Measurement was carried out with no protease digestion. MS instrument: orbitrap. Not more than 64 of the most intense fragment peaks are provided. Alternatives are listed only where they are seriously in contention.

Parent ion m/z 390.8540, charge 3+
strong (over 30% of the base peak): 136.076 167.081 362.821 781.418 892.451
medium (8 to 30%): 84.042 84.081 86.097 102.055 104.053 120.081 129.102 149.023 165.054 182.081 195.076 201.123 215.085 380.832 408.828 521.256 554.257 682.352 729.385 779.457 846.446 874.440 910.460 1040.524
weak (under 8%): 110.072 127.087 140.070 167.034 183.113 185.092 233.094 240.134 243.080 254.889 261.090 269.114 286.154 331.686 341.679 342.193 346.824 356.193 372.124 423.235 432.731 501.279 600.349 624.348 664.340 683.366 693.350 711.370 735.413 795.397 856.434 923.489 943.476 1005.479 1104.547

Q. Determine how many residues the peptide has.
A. Peptide length = 9 residues.

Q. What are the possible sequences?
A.
* EMEVKRESY: 99%

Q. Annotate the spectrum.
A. immonium K-NH3 at 84.081; a1 at 102.055; immonium M at 104.053; immonium Y at 136.076; y1 at 182.081; a2 at 233.094; b2-H2O at 243.080; b2 at 261.090; y2 at 269.114; y5++ at 341.679; b3-H2O at 372.124; internal KRES at 501.279; y8++ at 521.256; y4 at 554.257; y5-H2O at 664.340; y5 at 682.352; y6 at 781.418; y7-H2O at 892.451; y7 at 910.460

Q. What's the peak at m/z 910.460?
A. The peak at m/z 910.460 is y7: the last 7 residues (EVKRESY), charge 1+.

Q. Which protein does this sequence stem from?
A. UBX domain-containing protein 4 (UBXN4, Q92575), residues 304 to 312.